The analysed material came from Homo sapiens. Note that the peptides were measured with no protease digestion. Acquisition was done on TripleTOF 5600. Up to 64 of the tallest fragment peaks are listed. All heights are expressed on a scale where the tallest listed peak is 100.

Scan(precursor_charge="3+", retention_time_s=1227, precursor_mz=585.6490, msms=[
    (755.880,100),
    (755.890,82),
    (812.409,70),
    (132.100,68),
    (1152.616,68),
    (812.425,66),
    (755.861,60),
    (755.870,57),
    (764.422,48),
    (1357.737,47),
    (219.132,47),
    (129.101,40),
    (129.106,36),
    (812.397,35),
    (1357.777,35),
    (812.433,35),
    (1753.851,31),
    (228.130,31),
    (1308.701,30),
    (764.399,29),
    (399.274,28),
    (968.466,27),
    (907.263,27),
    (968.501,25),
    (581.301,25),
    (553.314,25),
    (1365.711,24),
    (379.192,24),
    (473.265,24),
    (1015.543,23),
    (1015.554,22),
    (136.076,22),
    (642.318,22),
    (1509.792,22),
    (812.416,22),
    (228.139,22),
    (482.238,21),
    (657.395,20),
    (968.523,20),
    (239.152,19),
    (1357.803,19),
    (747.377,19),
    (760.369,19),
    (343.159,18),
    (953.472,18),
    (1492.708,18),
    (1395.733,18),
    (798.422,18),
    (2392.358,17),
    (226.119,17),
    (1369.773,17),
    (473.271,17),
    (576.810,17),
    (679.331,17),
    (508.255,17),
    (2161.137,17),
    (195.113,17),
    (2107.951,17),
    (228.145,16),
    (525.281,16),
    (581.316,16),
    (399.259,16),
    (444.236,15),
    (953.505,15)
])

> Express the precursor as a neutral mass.
Result 1753.925 Da; calc: (m/z − 1.00728) × 3.

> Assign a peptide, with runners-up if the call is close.
NLDTVKGSSLHVGSDLL, probability 99%

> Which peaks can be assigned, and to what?
755.88	b15++
755.89	y15-NH3++
132.10	y1+
1152.62	b11+
812.43	y16-NH3++
228.13	b2+
1308.70	b13+
764.40	y15++
1015.54	b10+
1509.79	y15-H2O+
812.42	b16++
747.38	b15-NH3++
343.16	b3+
1492.71	b15-H2O+
1395.73	b14+
798.42	b8-NH3+
576.81	b11++
508.26	b10++
525.28	b5-H2O+